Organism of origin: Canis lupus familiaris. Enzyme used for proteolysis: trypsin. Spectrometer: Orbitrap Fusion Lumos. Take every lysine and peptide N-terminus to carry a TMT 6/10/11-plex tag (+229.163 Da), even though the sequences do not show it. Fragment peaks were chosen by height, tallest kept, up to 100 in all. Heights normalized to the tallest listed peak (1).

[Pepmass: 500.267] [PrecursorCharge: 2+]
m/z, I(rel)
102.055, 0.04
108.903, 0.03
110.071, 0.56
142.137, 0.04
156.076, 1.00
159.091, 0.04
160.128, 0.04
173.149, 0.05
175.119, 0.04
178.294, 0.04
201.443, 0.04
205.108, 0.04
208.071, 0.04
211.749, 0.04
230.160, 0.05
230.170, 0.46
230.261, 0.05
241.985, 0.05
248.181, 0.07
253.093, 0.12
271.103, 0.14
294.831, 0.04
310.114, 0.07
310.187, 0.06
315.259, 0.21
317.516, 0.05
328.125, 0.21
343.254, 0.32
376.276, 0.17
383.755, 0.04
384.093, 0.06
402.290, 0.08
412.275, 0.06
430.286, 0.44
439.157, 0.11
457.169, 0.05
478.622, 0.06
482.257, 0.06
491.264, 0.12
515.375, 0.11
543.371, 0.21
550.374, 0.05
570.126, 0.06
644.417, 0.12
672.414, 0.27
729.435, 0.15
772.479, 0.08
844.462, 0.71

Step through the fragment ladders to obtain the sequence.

Charge 2+ and m/z 500.267 put the neutral mass of the precursor at 998.519 Da.

The y ions, taken from the C-terminus, build up from water plus a proton (19.018):
y1 156.076: +137.058 = H
y2 271.103: +115.027 = D
y3 328.125: +57.022 = G
y4 457.169: +129.044 = E
MH+ - last y ion: 542.36 = a gap of unknown composition

b series, read from the N-terminus, starting from a proton (1.007):
b1 343.254: +342.247 = L/I with the terminal +229.16
b2 430.286: +87.032 = S
b3 543.371: +113.085 = L/I
b4 672.414: +129.043 = E
b5 729.435: +57.021 = G
b6 844.462: +115.027 = D
Going from the last b ion to the whole peptide (MH+ minus water): 137.05 = H

The spectrum matches LSLEGDH, whose calculated mass is 998.524 Da. These steps cannot tell L from I.

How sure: very high
Fragment annotation: 102.055 immonium E | 110.071 immonium H | 156.076 y1 | 230.170 intact tag | 253.093 y2-H2O | 271.103 y2 | 310.114 y3-H2O | 315.259 a1 | 328.125 y3 | 343.254 b1 | 402.290 a2 | 412.275 b2-H2O | 430.286 b2 | 439.157 y4-H2O | 457.169 y4 | 491.264 parent-H2O 2+ | 515.375 a3 | 543.371 b3 | 644.417 a4 | 672.414 b4 | 729.435 b5 | 844.462 b6